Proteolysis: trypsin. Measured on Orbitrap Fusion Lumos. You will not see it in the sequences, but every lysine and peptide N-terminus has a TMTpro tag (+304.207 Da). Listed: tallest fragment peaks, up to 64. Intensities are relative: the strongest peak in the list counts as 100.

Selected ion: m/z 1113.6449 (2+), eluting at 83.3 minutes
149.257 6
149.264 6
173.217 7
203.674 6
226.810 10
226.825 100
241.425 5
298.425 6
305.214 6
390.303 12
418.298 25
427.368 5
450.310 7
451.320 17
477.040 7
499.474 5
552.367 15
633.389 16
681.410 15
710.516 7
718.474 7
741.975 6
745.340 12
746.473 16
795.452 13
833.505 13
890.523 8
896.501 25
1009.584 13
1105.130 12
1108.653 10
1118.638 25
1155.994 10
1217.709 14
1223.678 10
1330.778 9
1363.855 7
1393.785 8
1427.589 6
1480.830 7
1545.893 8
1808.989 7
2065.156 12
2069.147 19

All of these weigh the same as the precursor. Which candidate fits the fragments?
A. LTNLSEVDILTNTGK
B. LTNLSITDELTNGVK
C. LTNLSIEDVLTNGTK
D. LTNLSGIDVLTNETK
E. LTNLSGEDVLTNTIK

Choice D, LTNLSGIDVLTNETK. Matches (b and y ions) = 8 for A, 8 for B, 9 for C, 20 for D and 9 for E.

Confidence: confident, 99%
Peak annotations: y1 451.320, y2 552.367, y3 681.410, y4 795.452, y5 896.501, y6 1009.584, y7 1108.653, y8 1223.678, y10 1393.785, y11 1480.830, y14 1808.989, b1 418.298, b3 633.389, b4 746.473, b5 833.505, b6 890.523, b8 1118.638, b9 1217.709, b10 1330.778, b12 1545.893, a1 390.303, a4 718.474, precursor-NH3++ 1105.130, intact tag 305.214